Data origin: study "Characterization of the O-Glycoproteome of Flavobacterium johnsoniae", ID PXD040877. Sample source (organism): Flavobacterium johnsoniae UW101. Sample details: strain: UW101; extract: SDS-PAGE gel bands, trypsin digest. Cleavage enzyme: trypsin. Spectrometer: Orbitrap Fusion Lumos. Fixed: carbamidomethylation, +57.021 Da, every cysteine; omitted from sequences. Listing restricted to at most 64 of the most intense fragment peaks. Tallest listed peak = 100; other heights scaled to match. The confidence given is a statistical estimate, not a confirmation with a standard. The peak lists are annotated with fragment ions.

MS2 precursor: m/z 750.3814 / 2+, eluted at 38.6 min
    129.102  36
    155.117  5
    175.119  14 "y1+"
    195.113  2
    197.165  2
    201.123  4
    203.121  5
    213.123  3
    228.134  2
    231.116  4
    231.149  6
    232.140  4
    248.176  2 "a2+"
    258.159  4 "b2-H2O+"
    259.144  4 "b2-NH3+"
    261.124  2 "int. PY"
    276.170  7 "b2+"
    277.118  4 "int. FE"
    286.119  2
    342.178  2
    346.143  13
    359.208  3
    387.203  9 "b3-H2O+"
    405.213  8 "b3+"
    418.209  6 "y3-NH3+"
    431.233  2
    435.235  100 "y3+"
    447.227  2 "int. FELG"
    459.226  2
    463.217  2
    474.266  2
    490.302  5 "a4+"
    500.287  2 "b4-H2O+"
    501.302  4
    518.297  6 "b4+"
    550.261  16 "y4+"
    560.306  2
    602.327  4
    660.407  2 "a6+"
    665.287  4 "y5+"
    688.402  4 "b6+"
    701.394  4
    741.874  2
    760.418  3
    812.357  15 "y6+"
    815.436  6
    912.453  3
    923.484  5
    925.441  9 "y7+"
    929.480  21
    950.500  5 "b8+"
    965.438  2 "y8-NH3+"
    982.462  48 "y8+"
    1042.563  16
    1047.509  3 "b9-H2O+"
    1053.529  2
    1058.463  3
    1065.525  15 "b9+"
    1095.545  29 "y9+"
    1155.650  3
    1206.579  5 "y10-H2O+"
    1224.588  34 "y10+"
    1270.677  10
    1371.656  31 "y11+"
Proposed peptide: KFELGLFDDPYR, confident, 99%
Mods: none | Formula: C71H102N16O20 | Precursor mass error: +1.7 ppm | Intensity explained: 68% | Cleavages seen: 10 of 11 | Measured neutral mass: 1498.748 Da
Probable second peptide in the scan: LSFDIYTSAPVGTK, charge 2, m/z 749.89; its peaks: b2+ 201.123; b4+ 463.217; y5+ 501.302; y8+ 760.418; y9+ 923.484